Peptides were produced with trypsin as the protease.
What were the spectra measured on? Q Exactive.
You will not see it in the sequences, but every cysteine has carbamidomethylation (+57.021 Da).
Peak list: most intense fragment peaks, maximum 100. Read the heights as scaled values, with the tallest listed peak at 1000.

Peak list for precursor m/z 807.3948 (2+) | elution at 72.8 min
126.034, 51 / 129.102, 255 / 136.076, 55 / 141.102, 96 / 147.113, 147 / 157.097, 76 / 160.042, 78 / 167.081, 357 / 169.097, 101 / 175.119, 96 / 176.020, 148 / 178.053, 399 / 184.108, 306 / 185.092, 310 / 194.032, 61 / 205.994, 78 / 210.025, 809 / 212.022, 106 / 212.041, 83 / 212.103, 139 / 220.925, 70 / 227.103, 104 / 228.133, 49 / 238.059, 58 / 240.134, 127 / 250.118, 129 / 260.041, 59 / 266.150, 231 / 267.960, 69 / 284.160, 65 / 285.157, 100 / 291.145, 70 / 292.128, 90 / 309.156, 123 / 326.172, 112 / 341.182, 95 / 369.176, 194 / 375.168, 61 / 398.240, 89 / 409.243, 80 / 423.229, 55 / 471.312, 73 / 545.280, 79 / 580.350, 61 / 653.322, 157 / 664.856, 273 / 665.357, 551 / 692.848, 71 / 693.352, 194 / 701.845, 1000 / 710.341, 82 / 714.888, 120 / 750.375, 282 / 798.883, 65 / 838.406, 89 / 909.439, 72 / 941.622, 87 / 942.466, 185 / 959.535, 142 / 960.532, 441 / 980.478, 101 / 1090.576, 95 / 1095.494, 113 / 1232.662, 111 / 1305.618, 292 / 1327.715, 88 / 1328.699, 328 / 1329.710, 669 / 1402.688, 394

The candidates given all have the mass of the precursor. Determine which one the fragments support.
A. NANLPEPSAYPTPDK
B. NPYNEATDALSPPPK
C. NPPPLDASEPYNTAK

Choice C, NPPPLDASEPYNTAK.

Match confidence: 99%
Annotation: 147.11 y1, 693.35 y6, 909.44 y8, 980.48 y9, 1095.49 y10, 1305.62 y12, 653.32 y12++, 1402.69 y13, 701.85 y13++, 750.38 y14++, 212.10 b2, 309.16 b3, 129.10 y1-H2O, 692.85 y13-H2O++, 291.15 b3-H2O, 292.13 b3-NH3, 184.11 a2, 798.88 p-NH3++, 326.17 int. PLD, 375.17 int. PYN, 136.08 immonium Y